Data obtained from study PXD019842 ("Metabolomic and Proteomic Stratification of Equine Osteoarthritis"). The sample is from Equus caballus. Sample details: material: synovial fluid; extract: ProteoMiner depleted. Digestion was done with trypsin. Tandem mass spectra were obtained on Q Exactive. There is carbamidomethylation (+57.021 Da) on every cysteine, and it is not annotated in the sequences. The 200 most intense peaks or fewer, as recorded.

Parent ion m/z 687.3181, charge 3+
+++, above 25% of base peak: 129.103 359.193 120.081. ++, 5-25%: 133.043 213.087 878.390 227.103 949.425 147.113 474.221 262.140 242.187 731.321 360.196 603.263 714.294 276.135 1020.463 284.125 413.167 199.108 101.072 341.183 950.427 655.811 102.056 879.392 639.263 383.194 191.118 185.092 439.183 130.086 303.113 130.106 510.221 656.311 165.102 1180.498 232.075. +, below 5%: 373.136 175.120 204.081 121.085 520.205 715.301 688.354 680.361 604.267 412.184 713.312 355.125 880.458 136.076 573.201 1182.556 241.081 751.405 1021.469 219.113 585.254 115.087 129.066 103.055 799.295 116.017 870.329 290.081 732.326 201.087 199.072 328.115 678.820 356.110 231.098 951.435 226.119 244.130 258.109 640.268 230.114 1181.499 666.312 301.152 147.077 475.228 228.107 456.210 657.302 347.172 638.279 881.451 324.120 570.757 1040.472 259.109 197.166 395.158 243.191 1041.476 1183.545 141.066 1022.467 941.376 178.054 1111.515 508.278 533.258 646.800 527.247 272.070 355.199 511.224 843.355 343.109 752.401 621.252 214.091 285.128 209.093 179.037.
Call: LKPEPDAQ(deam)CAAFQEDPDK, probability 99%
Mods: deamidation on Q8
Formula: C88H134N22O33S
Precursor mass error: +5.8 ppm
Intensity explained: 84%
Bond coverage: 13 of 17
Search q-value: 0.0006
Neutral mass: 2058.932 Da
Explained peaks:
y1-H2O	129.103
y3	359.193
immonium F	120.081
immonium C(cam)	133.043
int(PD)	213.087
y7	878.390
int(PE)	227.103
y8	949.425
y1	147.113
y4	474.221
y2	262.140
b2	242.187
y6	731.321
y3 13C	360.196
y5	603.263
y6-NH3	714.294
int(FQ)	276.135
y9	1020.463
int(PDA)	284.125
int(EPDA)	413.167
int(PE-CO)	199.108
immonium Q	101.072
y3-H2O	341.183
y8 13C	950.427
immonium E	102.056
y7 13C	879.392
int(PEPDAQ(deam))	639.263
int(AF-CO)	191.118
int(PD-CO)	185.092
int(PEPD)	439.183
y1-NH3	130.086
int(CAA)	303.113
y1-H2O 13C	130.106
int(PEPDA)	510.221
y10	1180.498
int(CA)	232.075
int(QED)	373.136
int(CA-CO)	204.081
immonium F 13C	121.085
int(FQED)	520.205
y6-NH3 13C	715.301
b6	680.361
y5 13C	604.267
y6-H2O	713.312
int(QED-H2O)	355.125
int(PDAQ(deam)C)	573.201
b11	1182.556
b7	751.405
y9 13C	1021.469
int(AF)	219.113
y5-H2O	585.254
int(Q(deam)C)	290.081
y6 13C	732.326
int(AQ(deam))	201.087
int(DPD)	328.115
y8 13C2	951.435
y2-H2O	244.130
int(QE)	258.109
int(PEPDAQ(deam)) 13C	640.268
int(QE-CO)	230.114
y10 13C	1181.499
y4 13C	475.228
int(PE) 13C	228.107
y4-H2O	456.210
int(AFQ)	347.172
b9	1040.472
b2 13C	243.191
b9 13C	1041.476
y9 13C2	1022.467
b10	1111.515
int(KPE)	355.199
int(PEPDA) 13C	511.224
int(PD) 13C	214.091
int(PDA) 13C	285.128
int(PE-H2O)	209.093